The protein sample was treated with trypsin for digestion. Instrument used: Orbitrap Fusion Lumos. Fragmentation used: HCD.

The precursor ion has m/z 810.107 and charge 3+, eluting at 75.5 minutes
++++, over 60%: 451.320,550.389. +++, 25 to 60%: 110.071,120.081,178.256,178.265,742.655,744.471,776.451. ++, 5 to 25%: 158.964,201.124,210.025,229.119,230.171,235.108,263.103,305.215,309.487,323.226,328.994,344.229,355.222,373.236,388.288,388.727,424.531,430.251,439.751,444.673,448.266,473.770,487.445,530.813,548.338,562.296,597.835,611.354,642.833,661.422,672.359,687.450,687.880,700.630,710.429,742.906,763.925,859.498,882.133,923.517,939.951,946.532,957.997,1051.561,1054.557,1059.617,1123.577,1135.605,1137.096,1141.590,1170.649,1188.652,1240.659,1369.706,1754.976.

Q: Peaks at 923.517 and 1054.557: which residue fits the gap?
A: Measured gap 131.040 versus residue mass 131.040: a match to methionine (M).

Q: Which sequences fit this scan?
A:
- DLK[+304.2071]DFMSVELSDGHVK[+304.2071]: 0.99

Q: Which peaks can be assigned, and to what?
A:
  451.320 y1
  550.389 y2
  776.451 b4
  120.081 imm F
  110.071 imm H
  744.471 y4
  946.532 y6
  305.215 intact tag
  1188.652 y8
  661.422 b3
  1141.590 b7
  687.450 y3
  923.517 b5
  1369.706 b9
  344.229 y3^2+
  548.338 K[+304.2071]D internal
  1054.557 b6
  859.498 y5
  201.124 a2
  1059.617 y7
  263.103 DF internal
  388.727 b4^2+
  430.251 y5^2+
  1240.659 b8
  1170.649 y8-18
  562.296 b7-18^2+
  229.119 b2
  1123.577 b7-18
  687.880 y10^2+
  473.770 y6^2+
  235.108 DF-28 internal

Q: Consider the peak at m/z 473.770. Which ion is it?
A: mz=473.770; ion=y6^2+; description=the last 6 residues (SDGHVK), charge 2+

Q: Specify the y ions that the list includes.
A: y1, y2, y3, y4, y5, y6, y7, y8 and y10.